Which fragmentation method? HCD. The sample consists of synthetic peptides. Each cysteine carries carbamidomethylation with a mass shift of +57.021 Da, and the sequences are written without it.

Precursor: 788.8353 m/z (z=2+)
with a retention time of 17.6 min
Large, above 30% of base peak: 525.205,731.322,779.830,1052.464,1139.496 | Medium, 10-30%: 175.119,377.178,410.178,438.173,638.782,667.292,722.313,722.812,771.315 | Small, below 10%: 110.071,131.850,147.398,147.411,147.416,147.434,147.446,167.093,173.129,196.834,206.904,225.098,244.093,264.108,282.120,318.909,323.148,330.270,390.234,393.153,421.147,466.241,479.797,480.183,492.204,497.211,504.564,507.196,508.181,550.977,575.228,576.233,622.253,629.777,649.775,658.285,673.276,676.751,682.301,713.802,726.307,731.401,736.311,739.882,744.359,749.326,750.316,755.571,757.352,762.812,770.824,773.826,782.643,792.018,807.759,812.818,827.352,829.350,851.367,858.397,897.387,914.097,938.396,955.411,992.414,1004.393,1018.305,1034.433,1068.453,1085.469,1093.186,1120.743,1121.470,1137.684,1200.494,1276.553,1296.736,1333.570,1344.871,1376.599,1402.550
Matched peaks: 175.119 (y(1) +R), 377.178 (y(3) +SD), 492.204 (y(4) +D), 726.307 (y(6) +SF), 827.352 (y(7) +T), 955.411 (y(8) +Q), 1052.464 (y(9) +P), 1139.496 (y(10) +S), 1276.553 (y(11) +H), 638.782 (y(11)(2+)), 1333.570 (y(12) +G), 667.292 (y(12)(2+)), 731.322 (y(13)(2+) +Q), 244.093 (b(2) +DQ), 438.173 (b(4) +GH), 525.205 (b(5) +S), 622.253 (b(6) +P), 750.316 (b(7) +Q), 851.367 (b(8) +T), 938.396 (b(9) +S), 1085.469 (b(10) +F), 1200.494 (b(11) +D), 1402.550 (b(13) +SD), 629.777 (y(11)-H2O(2+)), 658.285 (y(12)-H2O(2+)), 722.313 (y(13)-H2O(2+)), 722.812 (y(13)-NH3(2+)), 421.147 (b(4)-NH3), 507.196 (b(5)-H2O), 508.181 (b(5)-NH3), 410.178 (a(4)), 497.211 (a(5)), 779.830 (precursor-H2O(2+)), 225.098 (internal-HS), 264.108 (internal-GHS-H2O), 282.120 (internal-GHS), 323.148 (internal-QGH), 110.071 (imm(H))
Call: DQGHSPQTSFDSDR
Confidence: 0.99
Mods: none | Monoisotopic mass: 1575.6550 Da | Precursor mass error: +0.7 ppm | Explained intensity: 82%